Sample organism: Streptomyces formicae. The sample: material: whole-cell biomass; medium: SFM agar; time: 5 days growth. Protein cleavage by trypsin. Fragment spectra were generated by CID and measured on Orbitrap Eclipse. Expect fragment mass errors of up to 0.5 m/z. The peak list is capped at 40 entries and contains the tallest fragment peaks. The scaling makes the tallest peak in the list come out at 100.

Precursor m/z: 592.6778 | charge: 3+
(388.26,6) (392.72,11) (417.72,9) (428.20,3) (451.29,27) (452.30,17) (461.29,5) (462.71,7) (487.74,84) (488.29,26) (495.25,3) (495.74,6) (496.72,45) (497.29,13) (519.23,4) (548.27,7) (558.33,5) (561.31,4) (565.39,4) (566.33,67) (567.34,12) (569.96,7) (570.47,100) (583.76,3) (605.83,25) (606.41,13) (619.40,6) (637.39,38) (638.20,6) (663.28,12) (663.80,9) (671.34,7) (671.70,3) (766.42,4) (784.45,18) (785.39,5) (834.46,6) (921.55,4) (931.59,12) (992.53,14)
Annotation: 392.72 [y4^2+]; 417.72 [b5^2+]; 428.20 [y5^2+]; 451.29 [y1]; 461.29 [b6^2+]; 462.71 [y6-H2O^2+]; 487.74 [b7-H2O^2+]; 496.72 [b7^2+]; 548.27 [y2-H2O]; 558.33 [b3]; 561.31 [b8-H2O^2+]; 566.33 [y2]; 567.34 [y2 iso1]; 570.47 [b8^2+]; 605.83 [b9^2+]; 619.40 [y3-H2O]; 637.39 [y3]; 638.20 [y3 iso1]; 663.28 [b10^2+]; 671.34 [b4]; 766.42 [y4-H2O]; 784.45 [y4]; 785.39 [y4 iso1]; 834.46 [b5]; 921.55 [b6]; 992.53 [b7]
Leading candidate: (tmtpro)-PGVLYSAFADK(tmtpro)
Estimated confidence: secure, 99%
PTMs: a TMTpro tag on the N-terminus and a TMTpro tag on K11
Molecular formula: C71[13C]14H132N14[15N]4O22
Precursor mass error: +0.1 ppm
Intensity explained: 81%
Cleavages seen: 8 of 10
Protein match: SD-repeat containing protein B domain-containing protein (KY5_0206c, A0A291Q152)
Position in protein: 120-130
Taxon: Streptomyces formicae
Residues the ladder does not order: P1-V3